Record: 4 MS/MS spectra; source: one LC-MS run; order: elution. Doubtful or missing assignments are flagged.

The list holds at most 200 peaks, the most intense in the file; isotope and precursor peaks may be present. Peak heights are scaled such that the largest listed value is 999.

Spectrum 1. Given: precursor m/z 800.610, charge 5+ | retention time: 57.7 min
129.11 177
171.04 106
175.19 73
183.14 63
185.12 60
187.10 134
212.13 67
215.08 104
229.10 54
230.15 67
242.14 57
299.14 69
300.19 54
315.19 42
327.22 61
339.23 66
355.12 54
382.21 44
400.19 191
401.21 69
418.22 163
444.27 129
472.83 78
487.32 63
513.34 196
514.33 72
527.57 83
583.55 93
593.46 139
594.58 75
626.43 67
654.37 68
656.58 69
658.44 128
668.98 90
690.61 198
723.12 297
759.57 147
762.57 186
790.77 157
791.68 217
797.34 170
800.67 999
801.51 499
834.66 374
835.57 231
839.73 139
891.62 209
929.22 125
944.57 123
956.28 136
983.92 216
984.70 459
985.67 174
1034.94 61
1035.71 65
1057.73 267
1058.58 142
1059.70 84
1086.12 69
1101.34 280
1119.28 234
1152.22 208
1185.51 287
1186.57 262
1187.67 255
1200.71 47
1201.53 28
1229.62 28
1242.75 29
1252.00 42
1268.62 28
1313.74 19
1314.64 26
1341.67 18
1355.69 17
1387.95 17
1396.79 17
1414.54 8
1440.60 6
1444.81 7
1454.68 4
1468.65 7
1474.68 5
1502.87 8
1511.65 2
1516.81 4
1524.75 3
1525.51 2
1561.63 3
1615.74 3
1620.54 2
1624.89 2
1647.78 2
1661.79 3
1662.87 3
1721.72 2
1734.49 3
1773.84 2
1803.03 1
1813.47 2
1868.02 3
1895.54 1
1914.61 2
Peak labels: b2-H2O at 171.04, y1 at 175.19, y2-NH3 at 229.10, b3-H2O at 299.14, b4-H2O at 400.19, b4 at 418.22, y4 at 444.27, y8^2 at 472.83, b5-H2O at 513.34, y11^2 at 593.46, b6-H2O at 626.43, y19^3 at 656.58, y14^2 at 762.57, y24^3 or y16^2 at 834.66, y8 at 944.57, y19^2 at 983.92, y20^2 at 1057.73, y21^2 at 1101.34, y32^3 at 1119.28, y11 at 1185.51, y11 M+1 at 1186.57, b23-H2O^2 at 1200.71, b36^3 at 1252.00, y12 at 1313.74
ID: STQTILGQQRPSLSQATSFGELSGPLKPGSPYCHPTAR selected as M+1
Confidence: 25%
Competing matches: something unlisted [75%]

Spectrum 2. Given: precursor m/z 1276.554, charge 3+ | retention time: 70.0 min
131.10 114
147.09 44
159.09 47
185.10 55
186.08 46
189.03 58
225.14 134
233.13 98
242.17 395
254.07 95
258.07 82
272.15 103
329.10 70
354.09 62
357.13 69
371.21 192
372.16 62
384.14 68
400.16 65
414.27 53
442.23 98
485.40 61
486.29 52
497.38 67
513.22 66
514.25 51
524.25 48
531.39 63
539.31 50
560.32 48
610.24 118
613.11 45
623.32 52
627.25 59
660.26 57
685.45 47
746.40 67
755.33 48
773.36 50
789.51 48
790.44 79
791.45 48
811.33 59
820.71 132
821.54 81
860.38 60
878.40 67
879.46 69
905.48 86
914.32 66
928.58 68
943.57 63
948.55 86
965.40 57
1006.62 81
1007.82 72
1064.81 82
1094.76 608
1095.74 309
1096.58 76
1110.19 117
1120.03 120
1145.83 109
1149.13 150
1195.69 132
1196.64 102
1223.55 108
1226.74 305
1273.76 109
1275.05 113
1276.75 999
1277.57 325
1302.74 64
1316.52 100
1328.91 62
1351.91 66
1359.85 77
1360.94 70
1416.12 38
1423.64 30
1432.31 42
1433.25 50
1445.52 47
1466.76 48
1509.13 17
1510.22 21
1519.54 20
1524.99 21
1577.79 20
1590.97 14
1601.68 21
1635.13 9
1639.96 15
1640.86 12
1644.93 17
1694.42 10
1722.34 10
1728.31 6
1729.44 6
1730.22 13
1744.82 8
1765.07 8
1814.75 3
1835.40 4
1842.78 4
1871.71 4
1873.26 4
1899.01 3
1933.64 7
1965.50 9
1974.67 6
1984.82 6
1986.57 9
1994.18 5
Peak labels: b2-NH3 at 225.14, y2 at 233.13, b2 at 242.17, b3-NH3 at 354.09, b3 at 371.21, b3 M+1 at 372.16, a4 at 414.27, b4 at 442.23, b5 at 513.22, b10^2 at 531.39, b6-NH3 at 610.24, b6 at 627.25, b7-NH3 at 773.36, b7 at 790.44, b8-NH3 at 860.38, b34-H2O^3 at 1226.74, y27-H2O^2 at 1466.76, y28-H2O^2 at 1510.22, y28^2 at 1519.54
ID: LQEAANYSSPQSYDSDSNSNSHHDDILDSSLESTL selected as M+1
Confidence: 70%
Competing matches: LQEAAN[+0.9840]YSSPQSYDSDSNSNSHHDDILDSSLESTL [15%]; something unlisted [15%]
The 1 Da shift has two readings: isotope or deamidation.
From protein: Neuron navigator 2 (Nav2, V9GXT3)

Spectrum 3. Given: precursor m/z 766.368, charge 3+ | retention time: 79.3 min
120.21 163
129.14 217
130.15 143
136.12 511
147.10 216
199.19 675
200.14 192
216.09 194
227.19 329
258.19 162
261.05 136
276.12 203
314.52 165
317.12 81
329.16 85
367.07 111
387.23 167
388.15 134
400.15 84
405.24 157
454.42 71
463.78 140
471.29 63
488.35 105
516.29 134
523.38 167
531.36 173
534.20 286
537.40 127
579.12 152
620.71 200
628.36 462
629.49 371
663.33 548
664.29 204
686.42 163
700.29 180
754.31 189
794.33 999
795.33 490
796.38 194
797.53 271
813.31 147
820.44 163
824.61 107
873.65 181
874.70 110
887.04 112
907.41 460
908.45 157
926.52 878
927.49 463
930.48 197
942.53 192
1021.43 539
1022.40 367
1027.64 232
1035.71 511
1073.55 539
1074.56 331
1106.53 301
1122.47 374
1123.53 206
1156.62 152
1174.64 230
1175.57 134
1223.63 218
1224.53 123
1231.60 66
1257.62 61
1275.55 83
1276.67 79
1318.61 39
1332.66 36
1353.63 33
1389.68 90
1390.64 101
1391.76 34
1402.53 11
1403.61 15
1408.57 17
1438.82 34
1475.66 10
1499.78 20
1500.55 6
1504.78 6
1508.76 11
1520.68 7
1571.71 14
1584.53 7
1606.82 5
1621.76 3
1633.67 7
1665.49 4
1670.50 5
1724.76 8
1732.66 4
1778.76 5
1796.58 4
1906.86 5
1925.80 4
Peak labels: imm F at 120.21, y1-H2O at 129.14, y1 at 147.10, a2 at 199.19, b2 at 227.19, y2-H2O at 258.19, y2 at 276.12, b5^2 at 314.52, y3-H2O at 387.23, y3 at 405.24, y7^2 at 454.42, b8^2 at 463.78, b4 at 471.29, y4-H2O at 516.29, y4 at 534.20, b9^2 at 537.40, y5 at 663.33, y5 M+1 at 664.29, y11^2 at 686.42, y6 at 794.33, y6 M+1 at 795.33, b7 at 797.53, b15-H2O^2 at 873.65, y7 at 907.41, b8 at 926.52, b8 M+1 at 927.49, y8 at 1022.40, y17^2 at 1035.71, b9 at 1073.55, b9 M+1 at 1074.56, b10-H2O at 1156.62, b10 at 1174.64, b10 M+1 at 1175.57, b11-H2O at 1257.62, b11 at 1275.55, b11 M+1 at 1276.67, y11-H2O at 1353.63, b12 at 1390.64, b12 M+1 at 1391.76, y13 at 1571.71
ID: LLEDRVAEFTTN[+0.9840]LMEEEEK
Confidence: 90%
Competing matches: -
Formula: C98H157N23O38S | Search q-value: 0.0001 | From protein: Myosin-9 (Myh9, Q8VDD5)

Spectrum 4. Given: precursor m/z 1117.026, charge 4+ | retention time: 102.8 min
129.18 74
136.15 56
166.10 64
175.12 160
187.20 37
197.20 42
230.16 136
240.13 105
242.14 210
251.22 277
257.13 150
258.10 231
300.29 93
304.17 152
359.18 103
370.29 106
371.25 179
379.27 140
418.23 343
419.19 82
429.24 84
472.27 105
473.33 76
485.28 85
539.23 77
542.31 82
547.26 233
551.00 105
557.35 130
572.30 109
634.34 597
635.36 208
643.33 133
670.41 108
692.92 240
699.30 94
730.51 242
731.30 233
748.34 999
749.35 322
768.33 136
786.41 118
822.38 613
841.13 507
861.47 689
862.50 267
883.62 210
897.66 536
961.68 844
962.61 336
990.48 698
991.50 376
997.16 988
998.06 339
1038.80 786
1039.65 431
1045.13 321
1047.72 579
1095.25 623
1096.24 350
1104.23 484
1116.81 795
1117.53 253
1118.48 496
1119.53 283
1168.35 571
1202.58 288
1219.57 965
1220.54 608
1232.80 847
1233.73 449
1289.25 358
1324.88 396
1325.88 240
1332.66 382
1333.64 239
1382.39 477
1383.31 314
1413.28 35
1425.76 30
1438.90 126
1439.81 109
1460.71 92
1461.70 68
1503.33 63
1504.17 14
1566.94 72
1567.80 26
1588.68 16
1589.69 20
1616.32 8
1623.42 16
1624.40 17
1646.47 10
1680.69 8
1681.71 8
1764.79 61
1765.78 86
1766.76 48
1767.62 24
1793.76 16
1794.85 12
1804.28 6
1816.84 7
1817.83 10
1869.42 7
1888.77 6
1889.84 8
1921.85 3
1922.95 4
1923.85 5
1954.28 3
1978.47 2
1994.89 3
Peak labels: y1 at 175.12, b2 at 251.22, y2 at 304.17, b3 at 379.27, y3 at 418.23, y3 M+1 at 419.19, y4 at 547.26, y5 at 634.34, y5 M+1 at 635.36, y6 at 748.34, y6 M+1 at 749.35, b6 at 768.33, b21^3 at 822.38, b14^2 at 841.13, y7 at 861.47, y7 M+1 at 862.50, b23^3 at 883.62, b15^2 at 897.66, b16^2 at 961.68, y8 at 990.48, y8 M+1 at 991.50, b17^2 at 997.16, b27^3 at 1045.13, b18^2 at 1047.72, b19-H2O^2 at 1095.25, b19^2 at 1104.23, b20^2 at 1168.35, y10-NH3 at 1202.58, y10 at 1219.57, y10 M+1 at 1220.54, b21^2 at 1232.80, b22^2 at 1289.25, b23^2 at 1324.88, y11 at 1332.66, y11 M+1 at 1333.64, b24^2 at 1382.39, b25^2 at 1438.90, y12 at 1460.71, y12 M+1 at 1461.70, b27^2 at 1566.94, b14 at 1680.69, b14 M+1 at 1681.71, a15 at 1765.78, b15 at 1793.76, b15 M+1 at 1794.85, y15 at 1816.84, y15 M+1 at 1817.83, b16 at 1921.85, b16 M+1 at 1922.95
ID: IHQMEENQHSTSEELQATLQELADLQQITQELNSENER selected as M+1
Confidence: 30%
Competing matches: IHQMEENQHSTSEELQATLQELADLQQITQ[+0.9840]ELNSENER [25%]; IHQMEEN[+0.9840]QHSTSEELQATLQELADLQQITQELNSENER [15%]; something unlisted [30%]

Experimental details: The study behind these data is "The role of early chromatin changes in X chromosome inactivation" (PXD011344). The sample was obtained from Mus musculus. Experimental condition: strain: TX1072 female embryonic stem cell line or derived clone; material: embryonic stem cell nuclear extract; extract: anti-FLAG immunoprecipitation, on-bead digest. Protease used: trypsin. MS2 spectra: HCD, acquired on Orbitrap Fusion. Low-resolution MS/MS; allow 0.5 m/z on fragment masses.